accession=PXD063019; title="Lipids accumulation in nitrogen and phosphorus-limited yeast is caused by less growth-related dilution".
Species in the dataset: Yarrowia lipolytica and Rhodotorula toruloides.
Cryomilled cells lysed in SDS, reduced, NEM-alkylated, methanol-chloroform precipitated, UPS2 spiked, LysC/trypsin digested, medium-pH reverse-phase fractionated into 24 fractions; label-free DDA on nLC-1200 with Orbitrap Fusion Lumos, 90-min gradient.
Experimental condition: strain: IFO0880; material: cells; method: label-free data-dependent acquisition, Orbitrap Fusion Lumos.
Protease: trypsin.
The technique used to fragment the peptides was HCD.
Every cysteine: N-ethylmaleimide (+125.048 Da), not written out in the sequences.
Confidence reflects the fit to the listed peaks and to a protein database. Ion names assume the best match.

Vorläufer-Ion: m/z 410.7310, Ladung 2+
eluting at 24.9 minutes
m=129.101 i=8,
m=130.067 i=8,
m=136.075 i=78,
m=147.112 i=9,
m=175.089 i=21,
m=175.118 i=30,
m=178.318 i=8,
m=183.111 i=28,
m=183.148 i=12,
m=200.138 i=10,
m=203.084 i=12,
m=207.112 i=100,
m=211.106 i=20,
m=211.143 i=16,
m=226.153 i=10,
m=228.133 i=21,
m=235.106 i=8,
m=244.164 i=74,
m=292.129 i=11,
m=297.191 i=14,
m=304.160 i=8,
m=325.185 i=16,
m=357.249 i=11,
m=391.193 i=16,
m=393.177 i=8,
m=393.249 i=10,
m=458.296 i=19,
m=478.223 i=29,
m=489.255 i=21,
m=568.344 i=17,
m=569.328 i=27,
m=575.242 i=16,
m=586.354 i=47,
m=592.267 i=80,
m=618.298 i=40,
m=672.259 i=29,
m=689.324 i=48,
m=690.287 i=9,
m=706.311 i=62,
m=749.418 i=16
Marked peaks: 129.101 (y1-H2O); 136.075 (imm. Y); 147.112 (y1); 207.112 (a2); 226.153 (y2-H2O); 235.106 (b2); 244.164 (y2); 357.249 (y3); 393.177 (YQT internal); 458.296 (y4); 568.344 (y5-H2O); 569.328 (y5-NH3); 586.354 (y5); 749.418 (y6)
What it could be:
  AYQTLPK: 0.99
Modifications: none; Formula: C38H61N9O11; Calculated mass: 819.4491 Da; Error: -2.0 ppm; Matched intensity: 42%; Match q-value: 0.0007; Neutral mass: 819.447 Da; Order not shown by the fragments: none